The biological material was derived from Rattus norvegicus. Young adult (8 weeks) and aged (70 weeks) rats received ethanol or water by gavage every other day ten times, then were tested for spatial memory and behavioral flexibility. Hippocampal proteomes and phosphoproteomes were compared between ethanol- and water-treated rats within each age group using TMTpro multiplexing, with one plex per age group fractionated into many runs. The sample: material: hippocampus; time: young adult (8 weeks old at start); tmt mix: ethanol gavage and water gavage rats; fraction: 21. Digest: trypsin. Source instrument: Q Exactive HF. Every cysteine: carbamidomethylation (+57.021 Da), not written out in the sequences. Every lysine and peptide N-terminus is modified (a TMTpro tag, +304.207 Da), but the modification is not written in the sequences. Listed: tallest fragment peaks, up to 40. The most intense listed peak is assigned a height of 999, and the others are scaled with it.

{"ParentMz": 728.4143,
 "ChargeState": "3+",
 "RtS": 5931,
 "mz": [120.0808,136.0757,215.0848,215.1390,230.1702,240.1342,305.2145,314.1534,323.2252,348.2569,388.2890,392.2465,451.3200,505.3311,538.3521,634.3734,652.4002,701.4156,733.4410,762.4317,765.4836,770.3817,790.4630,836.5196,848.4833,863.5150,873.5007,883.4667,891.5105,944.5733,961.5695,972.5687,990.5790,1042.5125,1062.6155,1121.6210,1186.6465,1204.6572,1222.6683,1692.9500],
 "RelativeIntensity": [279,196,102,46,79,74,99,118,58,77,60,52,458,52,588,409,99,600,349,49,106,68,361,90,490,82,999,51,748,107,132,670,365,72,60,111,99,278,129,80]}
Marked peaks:
Imm-F 120.0808
Imm-Y 136.0757
TL internal 215.1390
whole tag 305.2145
b(1)+ 392.2465
y(1)+ 451.3200
b(2)+ 505.3311
y(2)+ 538.3521
b(3)+ 634.3734
y(3)+ 701.4156
b(4)+ 733.4410
b(5)+ 790.4630
y(4)+ 848.4833
a(6)+ 863.5150
b(6)-H2O+ 873.5007
b(6)+ 891.5105
y(5)+ 961.5695
b(7)-H2O+ 972.5687
b(7)+ 990.5790
y(6)+ 1062.6155
b(8)+ 1121.6210
b(9)-H2O+ 1204.6572
b(9)+ 1222.6683
Candidate: SLEVGTVMTLFYSK
How sure: near certain
Mods: only the fixed ones | Formula: C88[13C]14H165N17[15N]4O28S | Precursor error: +0.3 ppm | Explained intensity: 84% | Precursor neutral mass: 2182.221 Da | Stretches of unproven order: none